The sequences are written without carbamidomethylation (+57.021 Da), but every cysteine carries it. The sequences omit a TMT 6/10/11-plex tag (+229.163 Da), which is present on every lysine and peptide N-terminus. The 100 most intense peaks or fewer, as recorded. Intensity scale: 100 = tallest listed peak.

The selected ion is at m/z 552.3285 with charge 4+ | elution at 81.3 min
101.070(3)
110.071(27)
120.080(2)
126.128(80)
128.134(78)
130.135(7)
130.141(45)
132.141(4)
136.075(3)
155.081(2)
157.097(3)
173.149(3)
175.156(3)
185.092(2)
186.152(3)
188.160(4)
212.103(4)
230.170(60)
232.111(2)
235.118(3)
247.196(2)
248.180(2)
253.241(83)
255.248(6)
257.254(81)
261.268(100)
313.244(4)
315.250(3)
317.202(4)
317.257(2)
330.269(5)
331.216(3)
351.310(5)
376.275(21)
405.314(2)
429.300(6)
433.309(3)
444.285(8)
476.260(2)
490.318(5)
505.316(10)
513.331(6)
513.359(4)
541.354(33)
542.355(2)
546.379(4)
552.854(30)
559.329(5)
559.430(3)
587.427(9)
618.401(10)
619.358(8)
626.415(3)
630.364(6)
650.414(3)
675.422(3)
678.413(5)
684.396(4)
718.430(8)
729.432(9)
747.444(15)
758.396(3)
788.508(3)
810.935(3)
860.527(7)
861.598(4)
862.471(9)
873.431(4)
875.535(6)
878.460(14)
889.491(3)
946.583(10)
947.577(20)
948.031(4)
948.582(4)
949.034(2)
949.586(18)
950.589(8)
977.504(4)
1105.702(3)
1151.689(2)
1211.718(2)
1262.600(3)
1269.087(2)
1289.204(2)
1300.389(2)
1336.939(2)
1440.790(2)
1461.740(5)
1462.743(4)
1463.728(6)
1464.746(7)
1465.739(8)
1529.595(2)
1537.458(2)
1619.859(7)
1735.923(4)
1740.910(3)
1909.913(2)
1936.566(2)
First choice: KPGMKDDELEK
Assignment confidence: highly likely, 90%
Modifications: only the fixed ones
Elemental formula: C86[13C]16H172N18[15N]4O28S
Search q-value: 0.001
Protein: Transglutaminase-like domain-containing protein (MGAL_10B086807, A0A8B6H439)
Position in protein: 413-423
Organism: Mytilus galloprovincialis
Residues whose order the peaks leave open: P2-K5
Annotation: [(376.275, "y1 +K"), (505.316, "y2 +E"), (618.401, "y3 +L"), (747.444, "y4 +E"), (862.471, "y5 +D"), (977.504, "y6 +D"), (1619.859, "y10"), (587.427, "b1 +K"), (729.432, "y4-18"), (559.430, "a1"), (230.170, "intact tag"), (126.128, "tag reporter"), (128.134, "tag reporter"), (130.135, "tag reporter"), (130.141, "tag reporter")]

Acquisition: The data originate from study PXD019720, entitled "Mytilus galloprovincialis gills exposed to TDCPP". The sample originates from Mytilus galloprovincialis. Conditions of this sample: run type: fraction series; material: gills; mixed conditions: control, solvent control (acetone) and TDCPP 10 µg/L at 7 and 28 days; extract: high pH reversed-phase peptide fraction; fraction: fraction 5. The sample was digested using trypsin. Instrument | LTQ Orbitrap Elite.